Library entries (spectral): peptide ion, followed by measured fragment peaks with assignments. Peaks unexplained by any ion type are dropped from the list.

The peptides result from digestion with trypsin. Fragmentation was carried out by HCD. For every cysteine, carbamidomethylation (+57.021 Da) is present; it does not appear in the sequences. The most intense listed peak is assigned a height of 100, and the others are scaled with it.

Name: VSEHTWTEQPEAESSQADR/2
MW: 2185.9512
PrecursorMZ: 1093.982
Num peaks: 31
175.119 31 y1
239.113 14 int(HT)
267.108 12 int(EH)
425.214 26 a4
453.211 29 b4
536.247 22 b5-H2O
554.256 49 b5
663.309 18 y6
722.324 16 b6-H2O
740.334 14 b6
823.376 9 b7-H2O
841.372 8 b7
863.382 9 y8
927.403 7 y16-H2O^2
927.910 12 y16-NH3^2
936.415 8 y16^2
936.919 11 y16^2 13C
952.399 10 b8-H2O
970.434 12 b8
1035.932 7 y18-NH3^2
1080.465 10 b9-H2O
1084.979 25 precursor-H2O^2
1085.480 41 precursor-NH3^2
1089.478 100 y10
1098.485 21 b9
1200.522 13 y11-NH3
1217.542 23 y11
1346.589 35 y12
1447.624 47 y13
1633.701 48 y14
1734.791 34 y15
ID confidence: 0.99